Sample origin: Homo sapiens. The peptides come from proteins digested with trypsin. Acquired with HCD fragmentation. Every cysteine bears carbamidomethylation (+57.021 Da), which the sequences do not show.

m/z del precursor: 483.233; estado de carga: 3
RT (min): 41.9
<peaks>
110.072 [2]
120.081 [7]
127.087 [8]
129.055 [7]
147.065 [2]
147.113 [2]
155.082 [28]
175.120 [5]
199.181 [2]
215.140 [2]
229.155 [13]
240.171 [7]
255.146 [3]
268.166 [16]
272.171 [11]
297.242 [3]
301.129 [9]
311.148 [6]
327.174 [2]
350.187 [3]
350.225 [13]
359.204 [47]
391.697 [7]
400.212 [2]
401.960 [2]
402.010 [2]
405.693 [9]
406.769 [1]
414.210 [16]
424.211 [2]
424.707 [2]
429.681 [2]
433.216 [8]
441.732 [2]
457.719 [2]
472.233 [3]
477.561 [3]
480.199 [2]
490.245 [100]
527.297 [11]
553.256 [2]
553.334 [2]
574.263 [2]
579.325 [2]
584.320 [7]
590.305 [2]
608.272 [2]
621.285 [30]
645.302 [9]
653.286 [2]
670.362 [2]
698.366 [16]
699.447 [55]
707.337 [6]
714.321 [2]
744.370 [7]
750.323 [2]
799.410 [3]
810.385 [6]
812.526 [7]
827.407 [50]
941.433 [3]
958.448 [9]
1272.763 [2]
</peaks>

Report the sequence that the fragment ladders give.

Neutral precursor mass: 1446.677 Da, from m/z 483.233 at charge 3+.

y series | from C-terminus | start H2O + H+ (19.018):
y1 175.120: +156.102 = R
y2 272.171: +97.051 = P
y3 359.204: +87.033 = S
y4 490.245: +131.041 = M
y5 621.285: +131.040 = M
y6 750.323: +129.038 = E
From the last y ion to the intact peptide (MH+): 697.36 = an open gap

b series from the N-terminal end, starting value H+ (1.007):
b2 301.129: +300.122 = a gap that could be H + Y, or N + W
b3 414.210: +113.081 = L/I
b4 527.297: +113.087 = L/I
b5 584.320: +57.023 = G
b6 698.366: +114.046 = N
b7 827.407: +129.041 = E
b8 958.448: +131.041 = M

Reading, N- to C-terminus: {300.122}LLGNEMMSPR (unresolved stretches are given as masses). Each L may be isoleucine.

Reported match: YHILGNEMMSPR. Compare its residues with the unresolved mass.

300.122: YH, 300.122 by calculation
The peptide's calculated mass is 1446.675 Da.

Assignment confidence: 0.99
Assigned peaks: 175.120 [y1 +R], 272.171 [y2 +P], 359.204 [y3 +S], 490.245 [y4 +M], 621.285 [y5 +M], 311.148 [y5²⁺], 750.323 [y6 +E], 301.129 [b2 +YH], 414.210 [b3 +I], 527.297 [b4 +L], 584.320 [b5 +G], 698.366 [b6 +N], 827.407 [b7 +E], 958.448 [b8 +M], 255.146 [y2-NH3], 472.233 [y4-H2O], 810.385 [b7-NH3], 405.693 [b7-NH3²⁺], 941.433 [b8-NH3], 799.410 [a7], 477.561 [p-NH3³⁺], 110.072 [imm(H)]